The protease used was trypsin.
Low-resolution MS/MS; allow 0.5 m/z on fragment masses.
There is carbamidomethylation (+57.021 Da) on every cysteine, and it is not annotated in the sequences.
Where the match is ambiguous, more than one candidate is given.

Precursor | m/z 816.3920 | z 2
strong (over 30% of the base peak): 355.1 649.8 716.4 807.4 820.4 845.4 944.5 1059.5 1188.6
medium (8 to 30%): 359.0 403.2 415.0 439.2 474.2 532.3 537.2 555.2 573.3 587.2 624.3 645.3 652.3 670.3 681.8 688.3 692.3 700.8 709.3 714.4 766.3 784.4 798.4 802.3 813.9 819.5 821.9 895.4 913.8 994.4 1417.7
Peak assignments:
y2	403.2
y3	532.3
b5-H2O	555.2
b5	573.3
y4	645.3
y10-H2O++	649.8
b6-H2O	670.3
b6	688.3
y11++	709.3
y5	716.4
y12++	766.3
prec-H2O++	807.4
y6	845.4
y7	944.5
y8	1059.5
y9	1188.6
y11	1417.7
Top candidate: TLTQEDVEALEK[Succinyl]R, probability 85%
Mods: succinylation on K12
Elemental formula: C68H114N18O28
Share of listed intensity explained: 56%
Neutral mass: 1630.769 Da